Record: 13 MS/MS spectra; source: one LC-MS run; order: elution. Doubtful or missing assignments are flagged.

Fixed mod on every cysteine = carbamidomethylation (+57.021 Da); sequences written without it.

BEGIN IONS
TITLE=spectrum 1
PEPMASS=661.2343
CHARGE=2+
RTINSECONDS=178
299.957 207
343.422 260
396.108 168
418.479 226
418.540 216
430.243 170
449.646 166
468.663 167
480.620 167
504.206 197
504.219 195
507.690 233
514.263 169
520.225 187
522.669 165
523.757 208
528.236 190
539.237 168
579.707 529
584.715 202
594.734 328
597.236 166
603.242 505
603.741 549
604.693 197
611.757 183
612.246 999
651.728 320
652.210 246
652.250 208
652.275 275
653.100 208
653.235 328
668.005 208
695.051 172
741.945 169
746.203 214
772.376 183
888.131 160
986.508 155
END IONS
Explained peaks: 746.203 [b7-98], 612.246 [precursor-98(2+)]
Peptide: [-17.0265]-QSHS[+79.9663]SSS[+79.9663]PHPK
Probability: 20%
Also possible: [-17.0265]-QSHS[+79.9663]S[+79.9663]SSPHPK [15%]; [-17.0265]-QS[+79.9663]HSSSS[+79.9663]PHPK [5%]; [-17.0265]-QS[+79.9663]HS[+79.9663]SSSPHPK [5%]; other [55%]
The site of the modification is ambiguous.
Neutral mass: 1320.454 Da

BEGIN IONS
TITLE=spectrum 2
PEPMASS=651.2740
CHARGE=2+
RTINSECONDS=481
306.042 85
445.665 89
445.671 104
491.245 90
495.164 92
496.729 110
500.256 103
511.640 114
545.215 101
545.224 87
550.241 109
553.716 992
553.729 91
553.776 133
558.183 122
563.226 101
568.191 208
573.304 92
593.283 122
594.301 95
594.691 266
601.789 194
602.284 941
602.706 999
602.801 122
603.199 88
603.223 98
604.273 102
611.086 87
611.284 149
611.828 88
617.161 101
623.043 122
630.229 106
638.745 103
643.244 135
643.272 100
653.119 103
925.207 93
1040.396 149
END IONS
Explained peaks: 491.245 [y4], 1040.396 [b9], 602.284 [precursor-98(2+)]
Peptide: DRAS[+79.9663]VDSTQDK
Probability: 40%
Also possible: DRASVDS[+79.9663]TQDK [15%]; other [45%]
The site of the modification is ambiguous.
Neutral mass: 1300.533 Da

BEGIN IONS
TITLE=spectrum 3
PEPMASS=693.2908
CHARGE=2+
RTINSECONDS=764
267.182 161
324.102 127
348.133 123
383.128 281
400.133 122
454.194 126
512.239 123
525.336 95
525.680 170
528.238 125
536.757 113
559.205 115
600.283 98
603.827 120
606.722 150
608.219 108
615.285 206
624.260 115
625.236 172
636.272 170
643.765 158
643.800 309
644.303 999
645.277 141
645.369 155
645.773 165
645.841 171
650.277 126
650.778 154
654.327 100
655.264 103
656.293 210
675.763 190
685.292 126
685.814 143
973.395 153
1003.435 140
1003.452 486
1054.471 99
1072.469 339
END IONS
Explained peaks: 512.239 [y4], 656.293 [y6], 1003.452 [y9], 383.128 [b3], 1072.469 [y10-98], 625.236 [b5-18], 644.303 [precursor-98(2+)]
Peptide: SKS[+79.9663]PYSGSSYSR
Probability: 85%
Also possible: other [15%]
Molecular formula: C55H85N16O24P | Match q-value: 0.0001 | Neutral mass: 1384.567 Da

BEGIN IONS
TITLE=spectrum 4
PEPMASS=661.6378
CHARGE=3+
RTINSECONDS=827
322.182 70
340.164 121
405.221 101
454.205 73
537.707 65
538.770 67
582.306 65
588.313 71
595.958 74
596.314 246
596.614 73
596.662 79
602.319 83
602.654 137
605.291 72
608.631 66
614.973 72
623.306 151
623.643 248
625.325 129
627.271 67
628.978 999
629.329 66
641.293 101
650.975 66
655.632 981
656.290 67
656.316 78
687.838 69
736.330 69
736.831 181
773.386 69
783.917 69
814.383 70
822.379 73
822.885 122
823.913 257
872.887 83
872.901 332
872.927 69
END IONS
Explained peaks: 322.182 [y6(2+)], 454.205 [y8(2+)], 537.707 [y9(2+)], 736.330 [y13(2+)], 822.379 [y15(2+)], 872.901 [y16(2+)], 340.164 [b3], 625.325 [b6], 405.221 [y8-98(2+)], 773.386 [y15-98(2+)], 823.913 [y16-98(2+)], 628.978 [precursor-98(3+)], 655.632 [precursor-18(3+)], 822.885 [y15(2+) M+1]
Peptide: THTTALAGRS[+79.9663]PS[+79.9663]PASGRR
Probability: 80%
Also possible: THTTALAGRS[+79.9663]PSPAS[+79.9663]GRR [5%]
The site of the modification is ambiguous.
Neutral mass: 1981.892 Da

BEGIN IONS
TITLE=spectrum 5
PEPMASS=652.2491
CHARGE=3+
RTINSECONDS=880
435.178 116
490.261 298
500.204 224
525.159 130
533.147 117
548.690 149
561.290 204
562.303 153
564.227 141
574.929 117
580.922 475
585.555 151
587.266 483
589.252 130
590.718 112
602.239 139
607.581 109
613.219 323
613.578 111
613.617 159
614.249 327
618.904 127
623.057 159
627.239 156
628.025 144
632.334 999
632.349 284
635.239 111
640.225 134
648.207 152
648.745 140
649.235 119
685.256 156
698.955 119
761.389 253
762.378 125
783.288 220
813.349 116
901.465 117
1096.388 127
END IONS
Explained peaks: 490.261 [y4], 561.290 [y5], 632.334 [y6], 783.288 [b7], 1096.388 [b10-98], 548.690 [b10-98(2+)], 613.219 [b11-98(2+)], 525.159 [int. IS[+79.9663]DE]
Peptide: S[+79.9663]KGDSDIS[+79.9663]DEEAAQQSK
Probability: 55%
Also possible: SKGDS[+79.9663]DIS[+79.9663]DEEAAQQSK [25%]; other [20%]
The site of the modification is ambiguous.
Neutral mass: 1953.725 Da

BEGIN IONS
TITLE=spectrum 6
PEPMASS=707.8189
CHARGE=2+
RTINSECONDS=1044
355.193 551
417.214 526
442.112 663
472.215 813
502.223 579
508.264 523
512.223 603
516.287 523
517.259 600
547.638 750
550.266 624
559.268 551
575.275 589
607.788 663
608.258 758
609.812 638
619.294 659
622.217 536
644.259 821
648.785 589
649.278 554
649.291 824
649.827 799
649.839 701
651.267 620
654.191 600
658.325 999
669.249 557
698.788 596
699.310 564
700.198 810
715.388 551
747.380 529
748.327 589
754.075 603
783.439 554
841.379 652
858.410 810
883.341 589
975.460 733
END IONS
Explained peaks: 417.214 [y3], 516.287 [y4], 651.267 [y11(2+)], 669.249 [b6], 858.410 [y7-17], 355.193 [b4-18], 699.310 [precursor-17(2+)]
Peptide: LSTAS[+79.9663]EETVQNR
Probability: 45%
Also possible: LST[+79.9663]ASEETVQNR [25%]; LS[+79.9663]TASEETVQNR [15%]; other [15%]
The site of the modification is ambiguous.
Neutral mass: 1413.623 Da

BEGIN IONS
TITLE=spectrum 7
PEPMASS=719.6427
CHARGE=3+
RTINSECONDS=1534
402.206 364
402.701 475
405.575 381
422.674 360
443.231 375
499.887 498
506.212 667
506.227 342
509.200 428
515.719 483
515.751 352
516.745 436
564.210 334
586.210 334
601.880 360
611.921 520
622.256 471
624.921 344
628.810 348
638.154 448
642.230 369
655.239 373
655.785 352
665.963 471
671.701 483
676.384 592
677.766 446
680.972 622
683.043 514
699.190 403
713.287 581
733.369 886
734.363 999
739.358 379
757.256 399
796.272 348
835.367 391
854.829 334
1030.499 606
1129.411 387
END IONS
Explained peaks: 733.369 [y6], 402.701 [y7(2+)], 1030.499 [y9], 515.751 [y9(2+)], 564.210 [b10(2+)]
Peptide: KSS[+79.9663]PPASS[+79.9663]PQPEAPTSSWR
Probability: 25%
Also possible: KSSPPAS[+79.9663]S[+79.9663]PQPEAPTSSWR [10%]; KS[+79.9663]SPPASS[+79.9663]PQPEAPTSSWR [5%]; KSS[+79.9663]PPAS[+79.9663]SPQPEAPTSSWR [5%]; other [55%]
The site of the modification is ambiguous.
Neutral mass: 2155.906 Da

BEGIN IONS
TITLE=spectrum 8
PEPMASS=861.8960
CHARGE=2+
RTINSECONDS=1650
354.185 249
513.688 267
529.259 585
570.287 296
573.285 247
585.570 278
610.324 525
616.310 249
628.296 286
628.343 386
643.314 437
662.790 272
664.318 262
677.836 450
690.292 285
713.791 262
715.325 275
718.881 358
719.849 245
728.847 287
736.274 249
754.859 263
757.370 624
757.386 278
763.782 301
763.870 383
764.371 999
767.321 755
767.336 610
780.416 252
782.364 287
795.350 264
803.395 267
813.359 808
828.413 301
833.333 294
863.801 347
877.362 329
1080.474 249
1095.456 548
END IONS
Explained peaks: 767.321 [y7], 1095.456 [y11], 529.259 [b6], 757.370 [b8], 828.413 [b9], 877.362 [y9-18]
Peptide: AAVEGTVEAGATVESTAC
Probability: 90%
Also possible: none
Molecular formula: C69H115N19O30S | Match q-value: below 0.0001 | Neutral mass: 1721.777 Da

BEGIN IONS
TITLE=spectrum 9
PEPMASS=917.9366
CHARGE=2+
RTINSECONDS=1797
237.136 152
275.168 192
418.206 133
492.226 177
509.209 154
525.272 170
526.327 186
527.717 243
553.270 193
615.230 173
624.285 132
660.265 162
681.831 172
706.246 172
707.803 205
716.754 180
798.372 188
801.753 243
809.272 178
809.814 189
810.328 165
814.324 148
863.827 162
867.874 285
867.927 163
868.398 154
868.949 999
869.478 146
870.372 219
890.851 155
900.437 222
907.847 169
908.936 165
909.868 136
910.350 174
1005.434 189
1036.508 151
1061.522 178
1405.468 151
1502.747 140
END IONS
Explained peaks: 418.206 [y4], 1061.522 [y10], 237.136 [b2], 868.949 [precursor-98(2+)], 908.936 [precursor-18(2+)]
Peptide: HVILS[+79.9663]GSTEVISNEGGR
Probability: 30%
Also possible: HVILSGS[+79.9663]TEVISNEGGR [25%]; other [45%]
The site of the modification is ambiguous.
Neutral mass: 1833.859 Da

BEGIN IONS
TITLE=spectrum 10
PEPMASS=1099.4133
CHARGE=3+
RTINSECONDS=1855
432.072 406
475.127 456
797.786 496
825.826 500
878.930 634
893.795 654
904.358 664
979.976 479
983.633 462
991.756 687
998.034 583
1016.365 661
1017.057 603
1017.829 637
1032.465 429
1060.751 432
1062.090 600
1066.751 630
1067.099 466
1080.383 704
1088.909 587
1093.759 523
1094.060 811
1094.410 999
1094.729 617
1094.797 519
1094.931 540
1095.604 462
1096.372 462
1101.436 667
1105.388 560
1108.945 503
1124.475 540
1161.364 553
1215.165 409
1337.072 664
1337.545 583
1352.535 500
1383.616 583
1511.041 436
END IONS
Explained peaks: 1108.945 [y19(2+)], 1017.057 [y26(3+)], 1080.383 [b9], 1511.041 [b26(2+)], 1352.535 [y24-98(2+)], 1066.751 [precursor-98(3+)]
Peptide: CSSCEPFPDGATNNLSRSNS[+79.9663]DES[+79.9663]NFSEK
Probability: 10%
Also possible: CSSCEPFPDGATNNLSRSNSDES[+79.9663]NFS[+79.9663]EK [5%]; CSSCEPFPDGATNNLSRS[+79.9663]NSDES[+79.9663]NFSEK [5%]; CSSCEPFPDGATNNLS[+79.9663]RSNSDES[+79.9663]NFSEK [5%]; other [75%]
The site of the modification is ambiguous.
Neutral mass: 3295.218 Da

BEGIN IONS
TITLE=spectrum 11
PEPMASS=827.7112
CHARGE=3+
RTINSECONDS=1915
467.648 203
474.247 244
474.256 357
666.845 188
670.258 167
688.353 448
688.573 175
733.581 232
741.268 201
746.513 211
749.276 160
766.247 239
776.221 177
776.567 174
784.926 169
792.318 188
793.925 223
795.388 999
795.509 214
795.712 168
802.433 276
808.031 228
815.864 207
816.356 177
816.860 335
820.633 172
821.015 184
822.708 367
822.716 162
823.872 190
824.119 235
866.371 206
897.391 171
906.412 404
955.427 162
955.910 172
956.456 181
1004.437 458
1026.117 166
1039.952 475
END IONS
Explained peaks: 802.433 [y8], 815.864 [y15(2+)], 897.391 [y16(2+)], 1004.437 [y18(2+)], 1039.952 [y19(2+)], 474.256 [b5], 688.353 [b7]
Peptide: STTLAVDYPKT[+79.9663]PTGS[+79.9663]PATEVSAK
Probability: 45%
Also possible: STTLAVDYPKTPT[+79.9663]GS[+79.9663]PATEVSAK [5%]; other [50%]
The site of the modification is ambiguous.
Neutral mass: 2480.112 Da

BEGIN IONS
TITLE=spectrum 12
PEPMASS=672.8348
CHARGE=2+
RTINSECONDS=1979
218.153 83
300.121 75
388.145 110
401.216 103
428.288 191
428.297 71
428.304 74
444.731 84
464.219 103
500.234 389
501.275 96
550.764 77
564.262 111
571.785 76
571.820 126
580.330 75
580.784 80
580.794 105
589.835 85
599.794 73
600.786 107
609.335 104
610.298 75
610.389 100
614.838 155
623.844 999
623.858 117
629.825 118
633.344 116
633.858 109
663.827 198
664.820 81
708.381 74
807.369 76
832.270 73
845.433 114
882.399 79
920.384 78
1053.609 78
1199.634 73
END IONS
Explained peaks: 218.153 [y2], 428.288 [y4], 708.381 [y6], 845.433 [y7], 580.794 [y10(2+)], 500.234 [b5], 564.262 [b10(2+)], 599.794 [b11(2+)], 610.389 [y6-98], 571.785 [y10-18(2+)], 580.330 [y11-98(2+)], 623.844 [precursor-98(2+)], 663.827 [precursor-18(2+)], 300.121 [int. PSD]
Peptide: SPSDLHIS[+79.9663]PLAK
Probability: 99%
Also possible: none
Molecular formula: C56H94N15O21P | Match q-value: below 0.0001 | Neutral mass: 1343.655 Da

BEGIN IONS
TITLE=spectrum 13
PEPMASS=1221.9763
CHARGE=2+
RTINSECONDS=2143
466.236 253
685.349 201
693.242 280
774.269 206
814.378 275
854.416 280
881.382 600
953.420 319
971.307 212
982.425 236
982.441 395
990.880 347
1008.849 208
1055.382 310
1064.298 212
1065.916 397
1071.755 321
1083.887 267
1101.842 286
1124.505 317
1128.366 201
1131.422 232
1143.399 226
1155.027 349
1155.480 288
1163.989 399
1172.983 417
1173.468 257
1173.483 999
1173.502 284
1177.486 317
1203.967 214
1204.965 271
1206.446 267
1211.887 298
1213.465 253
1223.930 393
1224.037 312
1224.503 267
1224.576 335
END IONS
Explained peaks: 881.382 [y7], 982.425 [y8], 1206.446 [y10], 1008.849 [y16(2+)], 814.378 [b7], 1131.422 [y9-18], 1172.983 [precursor-98(2+)], 1213.465 [precursor-17(2+)], 1173.483 [precursor-98(2+) M+1]
Peptide: IAELEEEQS[+79.9663]QGS[+79.9663]TTNSDWMK
Probability: 80%
Also possible: IAELEEEQS[+79.9663]QGST[+79.9663]TNSDWMK [5%]; other [15%]
The site of the modification is ambiguous.
Neutral mass: 2441.938 Da

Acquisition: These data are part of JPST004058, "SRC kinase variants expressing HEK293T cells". In terms of species, the sample is from Homo sapiens. Sample details: strain: HEK293T; material: cell lysate; extract: TiO2 phosphopeptide enrichment; genotype: GFP only (control). Digestion enzyme: trypsin.